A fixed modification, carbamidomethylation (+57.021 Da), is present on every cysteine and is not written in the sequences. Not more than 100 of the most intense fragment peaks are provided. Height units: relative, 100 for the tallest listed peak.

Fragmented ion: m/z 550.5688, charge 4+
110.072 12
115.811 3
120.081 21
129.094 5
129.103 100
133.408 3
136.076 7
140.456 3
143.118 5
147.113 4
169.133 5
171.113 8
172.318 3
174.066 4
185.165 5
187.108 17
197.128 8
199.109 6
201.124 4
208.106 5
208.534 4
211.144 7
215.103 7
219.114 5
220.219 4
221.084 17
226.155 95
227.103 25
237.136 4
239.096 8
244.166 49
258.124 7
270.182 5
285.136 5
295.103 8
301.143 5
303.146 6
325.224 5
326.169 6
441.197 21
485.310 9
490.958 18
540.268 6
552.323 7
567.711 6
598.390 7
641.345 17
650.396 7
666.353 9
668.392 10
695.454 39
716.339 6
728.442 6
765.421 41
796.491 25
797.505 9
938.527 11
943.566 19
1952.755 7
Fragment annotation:
147.113 y1
244.166 y2
485.310 y4
598.390 y5
695.454 y6
796.491 y7
943.566 y8
668.392 y12++
197.128 b2
325.224 b3
650.396 b6
765.421 b7
129.103 y1-H2O
226.155 y2-H2O
169.133 a2
441.197 int PEVD
540.268 int PEVDV
110.072 imm H
120.081 imm F
Best candidate: VPKPEVDVGVVHFTPLIQPK - very strong, 99%
Chemical formula: C104H167N25O27 | Monoisotopic mass: 2198.2463 Da | Mass error: -0.1 ppm | Intensity explained: 62% | Cleavages seen: 12 of 19

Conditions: Organism(s): Homo sapiens. Fragmentation | HCD.